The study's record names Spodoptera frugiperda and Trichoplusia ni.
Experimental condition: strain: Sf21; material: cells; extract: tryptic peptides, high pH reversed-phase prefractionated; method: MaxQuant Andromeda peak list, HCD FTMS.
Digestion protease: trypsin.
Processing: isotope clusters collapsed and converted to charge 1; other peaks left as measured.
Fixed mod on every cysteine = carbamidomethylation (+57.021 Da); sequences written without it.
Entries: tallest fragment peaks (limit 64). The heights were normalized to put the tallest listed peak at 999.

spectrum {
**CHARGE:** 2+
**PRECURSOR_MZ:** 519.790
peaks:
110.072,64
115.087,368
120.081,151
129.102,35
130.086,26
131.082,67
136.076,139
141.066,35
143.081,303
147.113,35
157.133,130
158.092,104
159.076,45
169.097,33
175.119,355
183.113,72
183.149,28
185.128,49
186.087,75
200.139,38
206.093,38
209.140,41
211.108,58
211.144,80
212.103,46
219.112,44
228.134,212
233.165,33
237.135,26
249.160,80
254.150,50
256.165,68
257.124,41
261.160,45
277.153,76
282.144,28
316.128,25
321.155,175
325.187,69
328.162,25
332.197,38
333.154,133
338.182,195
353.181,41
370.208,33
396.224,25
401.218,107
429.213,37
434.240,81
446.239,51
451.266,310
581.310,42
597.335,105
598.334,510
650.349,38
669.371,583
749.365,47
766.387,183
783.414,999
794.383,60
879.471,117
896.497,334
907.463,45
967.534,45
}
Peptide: AALNAFLYR (prob. 99%)
Calculated mass: 1037.5658 Da | Matched intensity: 81% | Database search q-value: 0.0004 | Measured neutral mass: 1037.565 Da | Order not fixed by the main ion series: none
Assigned peaks: 115.087 -> a2 | 120.081 -> imm F | 136.076 -> imm Y | 143.081 -> b2 | 157.133 -> int. AL-CO | 158.092 -> y1-NH3 | 175.119 -> y1 | 185.128 -> int. AL | 186.087 -> int. NA | 200.139 -> int. LN-CO | 219.112 -> int. AF | 228.134 -> int. LN | 233.165 -> int. FL-CO | 249.160 -> int. LY-CO | 256.165 -> b3 | 261.160 -> int. FL | 277.153 -> int. LY | 321.155 -> y2-NH3 | 332.197 -> int. AFL | 333.154 -> int. NAF | 338.182 -> y2 | 353.181 -> b4-NH3 | 370.208 -> b4 | 434.240 -> y3-NH3 | 446.239 -> int. LNAF | 451.266 -> y3 | 581.310 -> y4-NH3 | 598.334 -> y4 | 669.371 -> y5 | 766.387 -> y6-NH3 | 783.414 -> y6 | 879.471 -> y7-NH3 | 896.497 -> y7 | 967.534 -> y8